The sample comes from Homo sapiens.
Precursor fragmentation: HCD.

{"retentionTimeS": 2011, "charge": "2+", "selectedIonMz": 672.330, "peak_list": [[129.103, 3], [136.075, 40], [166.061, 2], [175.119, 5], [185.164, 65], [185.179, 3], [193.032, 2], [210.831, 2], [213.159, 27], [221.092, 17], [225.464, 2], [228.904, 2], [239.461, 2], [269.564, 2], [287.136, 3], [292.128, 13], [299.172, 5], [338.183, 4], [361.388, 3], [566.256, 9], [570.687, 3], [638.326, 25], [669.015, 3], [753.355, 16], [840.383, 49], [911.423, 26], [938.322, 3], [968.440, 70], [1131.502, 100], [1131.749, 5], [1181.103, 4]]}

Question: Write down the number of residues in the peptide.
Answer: It contains 12 residues.

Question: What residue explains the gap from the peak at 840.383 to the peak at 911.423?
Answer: Gap 71.040: alanine (A), residue mass 71.037.

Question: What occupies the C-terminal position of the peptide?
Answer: Arginine, written R.

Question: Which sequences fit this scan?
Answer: LVYGASDSNVYR
Estimated probability: 0.99

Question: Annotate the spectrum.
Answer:
| m/z | ion |
|---|---|
| 175.119 | y1 |
| 338.183 | y2 |
| 638.326 | y5 |
| 753.355 | y6 |
| 840.383 | y7 |
| 911.423 | y8 |
| 968.440 | y9 |
| 1131.502 | y10 |
| 566.256 | y10^2 |
| 213.159 | b2 |
| 185.164 | a2 |
| 221.092 | internal YG |
| 292.128 | internal YGA |
| 136.075 | imm(Y) |

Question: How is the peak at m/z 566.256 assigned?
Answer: m/z 566.256 = y10^2; the last 10 residues (YGASDSNVYR), charge 2+.

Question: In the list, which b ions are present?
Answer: b2.

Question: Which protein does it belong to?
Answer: Growth hormone variant (GH2, P01242), residues 127 to 138.